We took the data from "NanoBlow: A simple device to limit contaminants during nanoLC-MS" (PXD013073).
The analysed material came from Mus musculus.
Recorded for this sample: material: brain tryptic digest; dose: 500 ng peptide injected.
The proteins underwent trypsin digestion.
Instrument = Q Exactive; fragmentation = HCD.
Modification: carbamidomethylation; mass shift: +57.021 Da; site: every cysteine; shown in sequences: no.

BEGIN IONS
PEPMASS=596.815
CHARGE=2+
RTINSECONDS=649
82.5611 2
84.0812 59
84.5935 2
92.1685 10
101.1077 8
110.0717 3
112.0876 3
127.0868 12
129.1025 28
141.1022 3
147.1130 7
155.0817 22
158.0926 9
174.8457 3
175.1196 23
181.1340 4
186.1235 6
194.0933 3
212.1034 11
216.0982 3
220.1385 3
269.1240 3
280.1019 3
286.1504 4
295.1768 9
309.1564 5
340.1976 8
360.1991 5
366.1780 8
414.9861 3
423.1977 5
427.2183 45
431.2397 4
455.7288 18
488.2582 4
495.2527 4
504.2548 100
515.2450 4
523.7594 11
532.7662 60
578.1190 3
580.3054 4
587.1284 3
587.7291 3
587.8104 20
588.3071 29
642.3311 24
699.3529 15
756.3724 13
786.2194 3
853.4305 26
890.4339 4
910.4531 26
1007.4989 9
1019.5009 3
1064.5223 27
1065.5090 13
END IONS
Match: KGPGPGGPGGAGGAR (near certain, 99%)
Chemical formula: C49H81N19O16
Theoretical neutral mass: 1191.6109 Da
Intensity explained: 77%
Bonds covered: 11 of 14
Source protein: Neurogranin (Nrgn, P60761)
Protein positions: 54-68
Organism: Mus musculus
Order not shown by the fragments: P8-G9, G12-A14
Assignments: 175.1196 y1 | 360.1991 y4 | 431.2397 y5 | 488.2582 y6 | 642.3311 y8 | 699.3529 y9 | 756.3724 y10 | 853.4305 y11 | 427.2183 y11^2 | 910.4531 y12 | 455.7288 y12^2 | 1007.4989 y13 | 504.2548 y13^2 | 1064.5223 y14 | 532.7662 y14^2 | 186.1235 b2 | 340.1976 b4 | 158.0926 y1-NH3 | 286.1504 y3-NH3 | 101.1077 a1 | 587.8104 precursor-H2O^2 | 127.0868 GP-CO internal | 155.0817 GP internal | 212.1034 GPG internal | 269.1240 GPGG internal | 309.1564 GPGP internal | 366.1780 PGPGG internal | 423.1977 PGGPGG internal | 84.0812 imm(K-NH3) | 112.0876 imm(R-NH3)